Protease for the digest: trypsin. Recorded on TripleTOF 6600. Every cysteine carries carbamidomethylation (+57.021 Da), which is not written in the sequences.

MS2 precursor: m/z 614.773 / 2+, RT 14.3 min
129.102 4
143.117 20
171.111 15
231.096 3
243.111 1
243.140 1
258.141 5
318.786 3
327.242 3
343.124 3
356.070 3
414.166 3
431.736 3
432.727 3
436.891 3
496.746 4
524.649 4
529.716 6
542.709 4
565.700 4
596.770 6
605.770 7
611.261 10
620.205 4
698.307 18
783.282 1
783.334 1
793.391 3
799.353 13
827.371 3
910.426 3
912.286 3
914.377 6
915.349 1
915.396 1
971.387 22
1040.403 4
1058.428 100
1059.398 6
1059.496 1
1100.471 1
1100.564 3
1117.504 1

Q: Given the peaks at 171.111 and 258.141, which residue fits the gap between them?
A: Delta = 87.030; match: serine (S) (residue mass 87.032).

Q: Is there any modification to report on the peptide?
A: Modifications to report: none.

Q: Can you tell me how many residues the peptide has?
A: 12 residues.

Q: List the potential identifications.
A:
- AVSGDTSGDYEK 99%

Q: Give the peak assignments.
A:
mz,ion
129.102,y1-H2O
143.117,a2
171.111,b2
258.141,b3
529.716,y10++
605.770,parent-H2O++
611.261,y5
698.307,y6
799.353,y7
914.377,y8
971.387,y9
1040.403,y10-H2O
1058.428,y10

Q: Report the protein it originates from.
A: Annexin (CEY00_Acc03956, A0A2R6RU71), residues 294 to 305.

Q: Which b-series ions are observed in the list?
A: b2 and b3.

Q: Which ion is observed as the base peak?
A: Peak at m/z 1058.428, assigned y10: the last 10 residues (SGDTSGDYEK), charge 1+.

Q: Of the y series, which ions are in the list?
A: y5, y6, y7, y8, y9 and y10.